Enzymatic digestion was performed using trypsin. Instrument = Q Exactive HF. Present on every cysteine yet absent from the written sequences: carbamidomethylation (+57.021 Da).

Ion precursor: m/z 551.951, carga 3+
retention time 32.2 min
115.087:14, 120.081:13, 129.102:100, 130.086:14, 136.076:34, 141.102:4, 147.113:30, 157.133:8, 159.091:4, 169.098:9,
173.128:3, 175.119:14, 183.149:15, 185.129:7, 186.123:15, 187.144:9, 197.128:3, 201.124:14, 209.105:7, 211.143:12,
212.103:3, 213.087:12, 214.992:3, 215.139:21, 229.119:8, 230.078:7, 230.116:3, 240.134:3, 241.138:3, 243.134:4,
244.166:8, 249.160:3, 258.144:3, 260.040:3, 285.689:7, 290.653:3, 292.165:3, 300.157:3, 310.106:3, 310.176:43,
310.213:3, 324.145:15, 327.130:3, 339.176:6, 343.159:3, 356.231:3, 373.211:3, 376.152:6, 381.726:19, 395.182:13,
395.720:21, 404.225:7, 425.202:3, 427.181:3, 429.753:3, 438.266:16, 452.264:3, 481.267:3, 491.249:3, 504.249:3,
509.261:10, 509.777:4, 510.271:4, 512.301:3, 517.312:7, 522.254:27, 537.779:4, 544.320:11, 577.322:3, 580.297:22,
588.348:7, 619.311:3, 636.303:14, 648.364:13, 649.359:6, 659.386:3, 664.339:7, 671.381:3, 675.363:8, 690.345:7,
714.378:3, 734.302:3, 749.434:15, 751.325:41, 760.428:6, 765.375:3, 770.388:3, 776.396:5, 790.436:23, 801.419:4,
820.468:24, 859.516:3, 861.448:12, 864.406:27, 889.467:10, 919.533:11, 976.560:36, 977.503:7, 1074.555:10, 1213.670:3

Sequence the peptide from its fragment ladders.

From precursor m/z 551.951 and charge 3+, the neutral mass comes to 1652.831 Da.

The y series is read from the C-terminus and starts from water plus a proton (19.018):
y1 147.113: +128.095 = K
y2 310.176: +163.063 = Y
y3 425.202: +115.026 = possibly D
y4 522.254: +97.052 = P
y5 636.303: +114.049 = N
y6 751.325: +115.022 = D
y7 864.406: +113.081 = L/I
y8 977.503: +113.097 = L/I
y9 1074.555: +97.052 = P
From the last y ion up to MH+: 579.28 = a gap of unknown composition

b series | from N-terminus | start H+ (1.007):
b2 186.123: +185.116 = a gap, perhaps G + K
b4 509.261: +323.138 = a gap, perhaps H + W
b5 580.297: +71.036 = A
b7 790.436: +210.139 = a gap, perhaps L/I + P

These singly charged ions give only part of the sequence: {185.116}{323.138}APLLDNP{115.026}YK. Read L as L or I.

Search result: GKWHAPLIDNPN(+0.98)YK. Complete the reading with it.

GK accounts for the 185.116 gap (calc. 185.116).
WH accounts for the 323.138 gap (calc. 323.138).
N(+0.98) accounts for the 115.026 gap (calc. 115.027).
Peptide mass: 1652.831 Da (calculated).

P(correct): 99%
Ions assigned:
y1-H2O+ 129.102
y1-NH3+ 130.086
Y immonium 136.076
y1+ 147.113
W immonium 159.091
b2-NH3+ 169.098
b2+ 186.123
b5++ 290.653
y2-H2O+ 292.165
y2+ 310.176
internal DNP 327.130
b6++ 339.176
internal IDN 343.159
internal PN(+0.98)Y 376.152
internal WHA 395.182
b7++ 395.720
y3+ 425.202
b8++ 452.264
a4+ 481.267
b4-H2O+ 491.249
b4+ 509.261
b9++ 509.777
y4+ 522.254
y9++ 537.779
b5+ 580.297
y5+ 636.303
y6-NH3+ 734.302
y6+ 751.325
b7+ 790.436
y7+ 864.406
y8+ 977.503
y9+ 1074.555